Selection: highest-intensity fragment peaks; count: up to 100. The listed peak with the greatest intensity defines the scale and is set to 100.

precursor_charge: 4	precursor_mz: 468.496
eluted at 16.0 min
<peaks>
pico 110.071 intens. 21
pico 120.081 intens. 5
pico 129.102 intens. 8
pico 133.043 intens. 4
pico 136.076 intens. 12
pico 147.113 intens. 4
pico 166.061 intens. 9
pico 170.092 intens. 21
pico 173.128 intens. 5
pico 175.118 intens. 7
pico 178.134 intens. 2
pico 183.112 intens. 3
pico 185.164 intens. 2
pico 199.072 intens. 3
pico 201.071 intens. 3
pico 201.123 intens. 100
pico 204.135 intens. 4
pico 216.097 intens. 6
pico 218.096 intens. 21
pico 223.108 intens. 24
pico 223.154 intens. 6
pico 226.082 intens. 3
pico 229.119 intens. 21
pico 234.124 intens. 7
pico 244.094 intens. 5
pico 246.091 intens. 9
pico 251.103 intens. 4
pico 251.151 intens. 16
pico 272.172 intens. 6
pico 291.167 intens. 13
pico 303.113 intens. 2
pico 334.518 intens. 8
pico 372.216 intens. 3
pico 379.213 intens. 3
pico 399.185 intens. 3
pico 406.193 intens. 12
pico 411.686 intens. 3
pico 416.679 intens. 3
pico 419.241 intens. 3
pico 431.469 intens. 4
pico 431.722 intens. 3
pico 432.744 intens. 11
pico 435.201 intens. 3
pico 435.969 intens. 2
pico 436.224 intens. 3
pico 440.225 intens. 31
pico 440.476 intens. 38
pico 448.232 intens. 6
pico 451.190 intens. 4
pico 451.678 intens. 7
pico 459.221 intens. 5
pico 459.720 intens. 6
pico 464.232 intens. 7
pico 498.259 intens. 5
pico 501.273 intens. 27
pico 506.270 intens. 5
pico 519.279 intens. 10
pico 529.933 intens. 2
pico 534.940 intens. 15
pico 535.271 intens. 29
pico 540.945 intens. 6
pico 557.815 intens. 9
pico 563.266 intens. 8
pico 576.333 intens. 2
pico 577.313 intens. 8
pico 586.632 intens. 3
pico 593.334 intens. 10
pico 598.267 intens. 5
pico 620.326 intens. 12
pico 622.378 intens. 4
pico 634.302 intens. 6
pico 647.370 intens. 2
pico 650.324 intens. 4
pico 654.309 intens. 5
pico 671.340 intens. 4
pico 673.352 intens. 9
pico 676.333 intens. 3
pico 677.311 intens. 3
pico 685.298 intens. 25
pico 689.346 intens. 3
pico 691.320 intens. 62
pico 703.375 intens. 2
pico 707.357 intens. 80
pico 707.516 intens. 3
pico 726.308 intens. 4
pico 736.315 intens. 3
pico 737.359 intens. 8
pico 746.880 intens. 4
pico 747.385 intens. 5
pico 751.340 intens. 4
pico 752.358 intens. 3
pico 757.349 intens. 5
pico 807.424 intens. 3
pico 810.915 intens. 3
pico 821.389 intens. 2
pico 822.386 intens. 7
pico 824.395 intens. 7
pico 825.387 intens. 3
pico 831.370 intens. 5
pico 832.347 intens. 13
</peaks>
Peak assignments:
- 175.118: y1 +R
- 272.172: y2 +P
- 622.378: y5 +PPR
- 432.744: y7 2+ +NQ
- 501.273: y8 2+ +H
- 334.518: y8 3+
- 557.815: y9 2+ +L
- 372.216: y9 3+
- 593.334: y10 2+ +A
- 673.352: y11 2+ +C(+57.02)
- 746.880: y12 2+ +F
- 498.259: y12 3+
- 810.915: y13 2+ +Q
- 540.945: y13 3+
- 586.632: y14 3+ +H
- 440.225: y14 4+
- 251.151: b2 +LH
- 379.213: b3 +Q
- 757.349: b6 +FC(+57.02)A
- 223.154: a2
- 110.071: imm(H)
- 120.081: imm(F)
- 133.043: imm(C(cam))
- 440.476: y14 4+ isotope
- 747.385: y12 2+ isotope
Call: LHQFC(+57.02)ALHNQPPRPR (confidence 99%)
Chemical formula: C82H127N29O20S
Monoisotopic mass: 1869.9533 Da
Protein's organism: Mus musculus
Neutral mass: 1869.955 Da
Termini: one end was not made by the enzyme

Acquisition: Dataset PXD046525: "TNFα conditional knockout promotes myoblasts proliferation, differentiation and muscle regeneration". Organism: Mus musculus. Sample details: material: primary myoblasts; genotype: floxed control (Tnf flox); time: 2 days differentiation; extract: cytoplasmic protein fraction. The proteins underwent trypsin digestion. Data were collected with HCD fragmentation on Orbitrap Exploris 480.